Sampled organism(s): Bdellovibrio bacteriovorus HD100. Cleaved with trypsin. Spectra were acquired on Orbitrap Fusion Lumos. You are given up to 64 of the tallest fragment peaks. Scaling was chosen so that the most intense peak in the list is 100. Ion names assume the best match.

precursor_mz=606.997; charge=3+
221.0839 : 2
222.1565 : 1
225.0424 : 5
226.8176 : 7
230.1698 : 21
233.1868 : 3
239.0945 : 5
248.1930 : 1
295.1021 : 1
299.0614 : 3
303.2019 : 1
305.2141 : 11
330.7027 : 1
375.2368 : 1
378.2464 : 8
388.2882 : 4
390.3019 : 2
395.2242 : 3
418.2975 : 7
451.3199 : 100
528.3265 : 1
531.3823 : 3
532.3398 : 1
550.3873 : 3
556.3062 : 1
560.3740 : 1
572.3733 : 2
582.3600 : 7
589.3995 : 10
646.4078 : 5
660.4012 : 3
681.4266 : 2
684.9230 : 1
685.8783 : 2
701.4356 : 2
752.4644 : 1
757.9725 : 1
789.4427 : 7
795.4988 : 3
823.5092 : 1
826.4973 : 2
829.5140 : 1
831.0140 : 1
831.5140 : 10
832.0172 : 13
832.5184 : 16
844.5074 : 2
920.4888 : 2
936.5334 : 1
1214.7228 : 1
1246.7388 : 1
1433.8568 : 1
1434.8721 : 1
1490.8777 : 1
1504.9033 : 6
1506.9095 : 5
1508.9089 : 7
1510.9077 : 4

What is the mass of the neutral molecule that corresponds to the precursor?
1817.969 Da; that is (m/z − 1.00728) times 3.

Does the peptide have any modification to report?
Yes, the peptide carries a TMTpro tag on the N-terminus, oxidation on M6 and a TMTpro tag on K10.

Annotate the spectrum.
tag ion at 305.2141, a1 at 390.3019, b1 at 418.2975, y1 at 451.3199, b2 at 532.3398, y2 at 582.3600, b3 at 660.4012, y3 at 681.4266, y4 at 752.4644, b4 at 789.4427, b5 at 920.4888

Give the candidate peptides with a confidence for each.
  [TMTpro]-LNQEMM[Oxidation]AVMK[TMTpro]: 90%
  [TMTpro]-LNQEM[Oxidation]MAVMK[TMTpro]: 10%

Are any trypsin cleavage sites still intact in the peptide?
Missed cleavages: none.

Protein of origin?
Membrane protein insertase YidC (yidC, Q6MGL3), residues 402 to 411.

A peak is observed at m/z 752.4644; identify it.
m/z 752.4644 corresponds to y4, i.e. the last 4 residues (AVMK), charge 1+.